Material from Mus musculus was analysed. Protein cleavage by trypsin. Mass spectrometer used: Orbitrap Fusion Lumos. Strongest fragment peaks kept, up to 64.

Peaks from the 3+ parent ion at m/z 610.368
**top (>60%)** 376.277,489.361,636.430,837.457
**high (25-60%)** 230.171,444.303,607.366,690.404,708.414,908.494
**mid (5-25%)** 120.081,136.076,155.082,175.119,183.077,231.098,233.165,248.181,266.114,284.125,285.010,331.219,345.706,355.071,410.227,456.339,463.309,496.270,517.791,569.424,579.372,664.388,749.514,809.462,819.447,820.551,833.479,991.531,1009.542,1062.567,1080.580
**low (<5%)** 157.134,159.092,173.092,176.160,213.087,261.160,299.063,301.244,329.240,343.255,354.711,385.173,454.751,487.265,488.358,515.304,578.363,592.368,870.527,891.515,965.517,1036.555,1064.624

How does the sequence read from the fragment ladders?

The neutral mass calculated from the precursor m/z 610.368 and charge 3+ is 1828.082 Da.

y series, reading in from the C-terminus, initial value water plus a proton (19.018):
y1 376.277: +357.259 = K(+229.16)
y2 489.361: +113.084 = L/I
y3 636.430: +147.069 = F
y4 749.514: +113.084 = L/I
y5 820.551: +71.037 = A
Step from the final y ion to the whole peptide (MH+): 1008.54 = unidentified residues

For the b series, read from the N-terminus and start from a proton (1.007):
b1 331.219: +330.212 = T with the terminal +229.16
b2 444.303: +113.084 = L/I
b3 607.366: +163.063 = Y
b4 708.414: +101.048 = T
b5 837.457: +129.043 = E
b6 908.494: +71.037 = A
b7 1009.542: +101.048 = T
b8 1080.580: +71.038 = A

Peptide matched to the spectrum: (+229.16)-TLYTEATALFIK(+229.16), computed mass 1828.075 Da. The masses do not tell L from I, so that choice is not read from the ladders.

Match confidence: 0.99
Labelled peaks:
376.277  y1
489.361  y2
636.430  y3
749.514  y4
820.551  y5
331.219  b1
444.303  b2
607.366  b3
708.414  b4
837.457  b5
908.494  b6
1009.542  b7
1080.580  b8
690.404  b4-H2O
819.447  b5-H2O
991.531  b7-H2O
1062.567  b8-H2O
579.372  a3
809.462  a5
155.082  internal-AT-H2O
173.092  internal-AT
213.087  internal-TE-H2O
231.098  internal-TE
233.165  internal-LF-CO
261.160  internal-LF
120.081  Imm-F
136.076  Imm-Y
230.171  whole tag